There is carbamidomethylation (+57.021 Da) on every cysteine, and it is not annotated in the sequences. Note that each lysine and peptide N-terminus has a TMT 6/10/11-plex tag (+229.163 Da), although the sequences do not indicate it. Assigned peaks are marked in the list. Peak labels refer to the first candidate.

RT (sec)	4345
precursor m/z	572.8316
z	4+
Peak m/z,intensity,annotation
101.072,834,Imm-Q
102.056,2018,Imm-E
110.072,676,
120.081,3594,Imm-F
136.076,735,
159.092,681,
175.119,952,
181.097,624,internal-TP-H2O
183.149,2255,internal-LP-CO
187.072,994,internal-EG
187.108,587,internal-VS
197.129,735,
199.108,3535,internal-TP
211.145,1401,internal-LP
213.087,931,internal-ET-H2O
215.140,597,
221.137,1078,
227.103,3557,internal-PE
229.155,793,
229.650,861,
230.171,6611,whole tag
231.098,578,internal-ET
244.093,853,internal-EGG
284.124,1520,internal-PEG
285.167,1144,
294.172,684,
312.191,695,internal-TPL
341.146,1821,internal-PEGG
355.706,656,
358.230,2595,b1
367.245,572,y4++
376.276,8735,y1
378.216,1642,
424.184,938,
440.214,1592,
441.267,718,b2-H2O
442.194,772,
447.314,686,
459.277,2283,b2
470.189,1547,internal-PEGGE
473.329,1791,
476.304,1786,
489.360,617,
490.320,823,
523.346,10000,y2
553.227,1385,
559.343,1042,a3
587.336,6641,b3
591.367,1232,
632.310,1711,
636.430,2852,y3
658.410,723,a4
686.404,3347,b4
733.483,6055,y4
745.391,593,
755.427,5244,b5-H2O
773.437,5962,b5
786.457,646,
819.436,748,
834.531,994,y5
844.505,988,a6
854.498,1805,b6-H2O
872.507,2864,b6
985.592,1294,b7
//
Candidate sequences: {"QTQVSVLPEGGETPLFK": "99%"}
PTMs: only the fixed ones
Chemical formula: C98[13C]8H172N22[15N]2O31
Monoisotopic mass: 2287.2829 Da
Explained intensity: 79%

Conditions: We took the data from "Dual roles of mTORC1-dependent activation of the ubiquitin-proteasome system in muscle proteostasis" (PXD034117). Origin (species): Mus musculus. Sample conditions: material: skeletal muscle. Enzyme used for proteolysis: trypsin. Run on Q Exactive HF.